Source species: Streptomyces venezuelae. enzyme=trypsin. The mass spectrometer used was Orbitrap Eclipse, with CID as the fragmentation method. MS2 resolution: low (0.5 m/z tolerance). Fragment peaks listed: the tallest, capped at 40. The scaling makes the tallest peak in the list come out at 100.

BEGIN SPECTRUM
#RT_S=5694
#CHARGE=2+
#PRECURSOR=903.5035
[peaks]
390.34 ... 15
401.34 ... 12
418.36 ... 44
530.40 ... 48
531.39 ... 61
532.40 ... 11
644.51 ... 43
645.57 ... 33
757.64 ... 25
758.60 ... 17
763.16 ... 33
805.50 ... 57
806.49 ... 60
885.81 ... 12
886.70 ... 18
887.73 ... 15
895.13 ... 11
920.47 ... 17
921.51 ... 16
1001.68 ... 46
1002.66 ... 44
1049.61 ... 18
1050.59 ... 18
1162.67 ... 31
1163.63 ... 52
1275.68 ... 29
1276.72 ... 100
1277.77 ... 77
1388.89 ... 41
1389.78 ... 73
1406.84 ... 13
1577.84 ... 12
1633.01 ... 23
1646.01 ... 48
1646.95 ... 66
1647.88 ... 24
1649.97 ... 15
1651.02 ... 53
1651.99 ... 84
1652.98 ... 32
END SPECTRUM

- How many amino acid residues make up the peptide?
  Peptide length = 12 residues.

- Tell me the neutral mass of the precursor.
  1804.992 Da. Working: subtract the proton mass 1.00728 from the m/z, then multiply by 2.

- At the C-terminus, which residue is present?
  Arginine, R.

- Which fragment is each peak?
    390.34 a1
  401.34 y3
  418.36 b1
  530.40 y4
  531.39 b2
  532.40 b2 iso1
  644.51 b3
  757.64 b4
  805.50 y6
  886.70 b5
  920.47 y7
  1001.68 b6
  1049.61 y8
  1162.67 y9
  1275.68 y10
  1276.72 b8
  1277.77 b8 iso1
  1388.89 y11

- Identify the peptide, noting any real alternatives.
  (+304.21)-LLLLEDC(+57.02)DELIR (0.99)